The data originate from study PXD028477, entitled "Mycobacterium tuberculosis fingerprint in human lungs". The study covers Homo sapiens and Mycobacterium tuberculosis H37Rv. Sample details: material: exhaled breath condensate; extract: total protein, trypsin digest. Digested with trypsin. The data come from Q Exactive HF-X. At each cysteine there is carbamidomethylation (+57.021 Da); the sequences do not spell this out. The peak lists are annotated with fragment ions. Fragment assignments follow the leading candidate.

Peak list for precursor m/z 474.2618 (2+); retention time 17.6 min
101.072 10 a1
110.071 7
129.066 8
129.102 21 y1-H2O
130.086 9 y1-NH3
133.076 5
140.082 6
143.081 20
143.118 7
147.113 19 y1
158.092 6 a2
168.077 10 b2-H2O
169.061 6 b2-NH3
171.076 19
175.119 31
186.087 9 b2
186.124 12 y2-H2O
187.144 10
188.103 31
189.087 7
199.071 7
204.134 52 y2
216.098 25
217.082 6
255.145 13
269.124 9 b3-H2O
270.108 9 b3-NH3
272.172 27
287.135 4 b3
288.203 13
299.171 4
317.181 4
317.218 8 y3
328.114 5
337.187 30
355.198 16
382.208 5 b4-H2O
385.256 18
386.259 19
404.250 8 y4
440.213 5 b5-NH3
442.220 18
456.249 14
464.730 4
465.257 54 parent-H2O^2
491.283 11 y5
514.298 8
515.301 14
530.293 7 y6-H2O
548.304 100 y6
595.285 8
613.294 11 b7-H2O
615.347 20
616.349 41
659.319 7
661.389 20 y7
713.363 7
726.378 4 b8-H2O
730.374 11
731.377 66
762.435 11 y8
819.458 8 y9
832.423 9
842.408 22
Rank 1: QGTIGSSIGK (confidence 99%)
Mods: none
Calculated monoisotopic mass: 946.5084 Da
Precursor error: +0.7 ppm
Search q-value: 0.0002
Taxon: Mycobacterium tuberculosis
Order not fixed by the main ion series: none
Likely interfering peptide: NTDTELPR/2 at m/z 473.24, with y1 175.119, b2 216.098, y2 272.172, y3 385.256, y4 514.298, y5 615.347, y6 730.374